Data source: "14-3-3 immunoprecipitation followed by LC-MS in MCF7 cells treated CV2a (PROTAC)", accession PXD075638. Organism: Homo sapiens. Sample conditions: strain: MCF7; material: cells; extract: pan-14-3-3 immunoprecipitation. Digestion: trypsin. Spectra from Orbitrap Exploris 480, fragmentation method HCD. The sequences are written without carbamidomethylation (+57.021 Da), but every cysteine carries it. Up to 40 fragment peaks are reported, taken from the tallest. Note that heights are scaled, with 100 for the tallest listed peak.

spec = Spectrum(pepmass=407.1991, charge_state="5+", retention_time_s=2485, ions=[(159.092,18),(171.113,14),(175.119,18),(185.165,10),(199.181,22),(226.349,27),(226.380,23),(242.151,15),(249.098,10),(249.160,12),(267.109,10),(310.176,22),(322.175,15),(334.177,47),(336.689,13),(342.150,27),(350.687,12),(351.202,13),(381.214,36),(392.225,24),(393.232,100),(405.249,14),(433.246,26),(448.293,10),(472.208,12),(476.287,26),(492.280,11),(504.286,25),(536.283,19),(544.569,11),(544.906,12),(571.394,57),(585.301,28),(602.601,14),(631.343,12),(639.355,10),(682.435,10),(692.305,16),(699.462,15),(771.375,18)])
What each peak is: 175.119 -> y1 +R, 472.208 -> y3 +CH, 585.301 -> y4 +L, 771.375 -> y5 +W, 692.305 -> y10^2, 602.601 -> y14^3, 199.181 -> a2, 159.092 -> imm(W)
Proposed sequence: LLGVEHSQMEHWLCHR
Probability: 0.90
Competing matches: none found
Monoisotopic mass: 2030.9567 Da
Precursor error: +1.2 ppm
Matched intensity: 18%
Backbone bonds with an ion: 6 of 15
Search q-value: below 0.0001
Taxon: Homo sapiens
Precursor neutral mass: 2030.959 Da
Stretches of unproven order: G3-H6, S7-H11, C14-H15